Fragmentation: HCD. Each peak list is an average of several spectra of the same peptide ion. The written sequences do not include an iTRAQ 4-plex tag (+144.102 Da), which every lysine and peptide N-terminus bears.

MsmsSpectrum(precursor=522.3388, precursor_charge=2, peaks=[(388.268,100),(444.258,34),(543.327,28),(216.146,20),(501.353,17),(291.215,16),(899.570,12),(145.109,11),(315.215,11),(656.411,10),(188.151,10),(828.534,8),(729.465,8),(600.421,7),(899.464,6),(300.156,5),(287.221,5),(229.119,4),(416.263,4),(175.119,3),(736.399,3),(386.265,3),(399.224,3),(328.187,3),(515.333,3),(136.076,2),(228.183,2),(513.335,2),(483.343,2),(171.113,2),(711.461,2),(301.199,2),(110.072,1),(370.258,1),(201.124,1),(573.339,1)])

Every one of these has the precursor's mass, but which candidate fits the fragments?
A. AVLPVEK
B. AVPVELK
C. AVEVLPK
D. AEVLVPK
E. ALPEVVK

Choice C (AVEVLPK).

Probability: 99%
Assignments:
- 388.268: y2
- 444.258: b3
- 543.327: b4
- 216.146: b1
- 501.353: y3
- 291.215: y1
- 145.109: intact tag
- 315.215: b2
- 656.411: b5
- 188.151: a1
- 828.534: y6
- 729.465: y5
- 600.421: y4
- 287.221: a2
- 229.119: VE internal
- 416.263: a3
- 328.187: VEV internal
- 515.333: a4
- 513.335: parent-H2O++
- 483.343: y3-H2O
- 711.461: y5-H2O
- 370.258: y2-H2O
- 201.124: VE-CO internal